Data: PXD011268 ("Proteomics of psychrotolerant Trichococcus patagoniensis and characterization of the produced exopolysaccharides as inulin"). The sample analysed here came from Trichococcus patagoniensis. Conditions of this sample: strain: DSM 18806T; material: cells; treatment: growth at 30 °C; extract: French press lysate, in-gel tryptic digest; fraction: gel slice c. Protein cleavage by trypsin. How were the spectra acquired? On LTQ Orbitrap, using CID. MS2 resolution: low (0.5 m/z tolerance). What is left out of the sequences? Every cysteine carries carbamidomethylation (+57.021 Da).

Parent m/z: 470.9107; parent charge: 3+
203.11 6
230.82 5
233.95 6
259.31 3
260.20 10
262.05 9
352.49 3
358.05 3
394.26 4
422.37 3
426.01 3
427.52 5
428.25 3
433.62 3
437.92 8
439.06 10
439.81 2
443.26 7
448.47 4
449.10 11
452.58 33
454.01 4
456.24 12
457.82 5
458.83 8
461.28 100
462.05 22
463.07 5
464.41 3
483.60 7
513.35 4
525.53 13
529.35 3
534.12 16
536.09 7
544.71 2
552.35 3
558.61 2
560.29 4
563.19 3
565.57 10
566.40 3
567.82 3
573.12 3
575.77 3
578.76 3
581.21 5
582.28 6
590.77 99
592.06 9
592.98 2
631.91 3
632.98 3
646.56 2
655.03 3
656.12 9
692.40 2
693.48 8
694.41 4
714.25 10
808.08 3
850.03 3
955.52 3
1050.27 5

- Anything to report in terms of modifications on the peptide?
  None.

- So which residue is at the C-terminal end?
  K, lysine.

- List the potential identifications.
  - VMLQGPAGSGQHTK	0.99

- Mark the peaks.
  a2+: 203.11
y10-H2O++: 461.28
y4+: 513.35
y11-H2O++: 525.53
b5+: 529.35
y11++: 534.12
y5-H2O+: 552.35
y12++: 590.77
b13++: 632.98
y13++: 656.12
y7+: 714.25

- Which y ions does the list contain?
  y4, y7, y11, y12 and y13.

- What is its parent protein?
  3-hydroxyisobutyrate dehydrogenase (C8U37_10194, A0A2T5IR08), residues 158 to 171.

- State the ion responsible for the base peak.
  The peak at m/z 461.28 is the ion y10-H2O++, which here means the last 10 residues (GPAGSGQHTK), charge 2+ after loss of water.

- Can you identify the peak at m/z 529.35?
  m/z 529.35 is assigned as b5+, that is, the first 5 residues (VMLQG), charge 1+.